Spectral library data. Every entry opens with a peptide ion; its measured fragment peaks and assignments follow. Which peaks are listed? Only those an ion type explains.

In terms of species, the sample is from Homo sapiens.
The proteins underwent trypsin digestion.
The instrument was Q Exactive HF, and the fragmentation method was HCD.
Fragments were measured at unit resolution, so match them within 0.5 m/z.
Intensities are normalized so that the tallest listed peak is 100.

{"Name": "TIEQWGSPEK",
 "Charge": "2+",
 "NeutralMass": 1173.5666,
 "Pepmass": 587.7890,
 "mz": [147.11, 159.17, 187.19, 215.14, 276.22, 355.26, 373.15, 374.21, 460.15, 517.37, 658.36, 703.34, 704.38, 814.39, 942.42, 960.45, 961.54],
 "intensity": [23, 10, 100, 21, 7, 6, 33, 8, 9, 16, 23, 16, 7, 8, 7, 26, 13],
 "ann": ["y1", "imm. W", "a2", "b2", "y2", "y3-H2O", "y3", "y3 isotope", "y4", "y5", "b5", "y6", "y6 isotope", "y7-NH3", "y8-H2O", "y8", "y8 isotope"]}
Match confidence: 0.99

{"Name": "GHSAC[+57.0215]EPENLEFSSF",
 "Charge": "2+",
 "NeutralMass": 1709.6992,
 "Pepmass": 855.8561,
 "mz": [120.30, 166.16, 195.18, 253.16, 282.17, 353.08, 434.86, 513.33, 614.23, 624.35, 642.24, 868.31, 964.31, 1095.48],
 "intensity": [34, 79, 36, 74, 28, 23, 25, 27, 25, 28, 100, 45, 21, 54],
 "ann": ["imm. F", "y1", "b2", "y2", "b3", "b4", "b8²⁺", "b5", "a6", "b6-H2O", "b6", "b8", "b9-H2O", "b10"]}
Match confidence: 0.99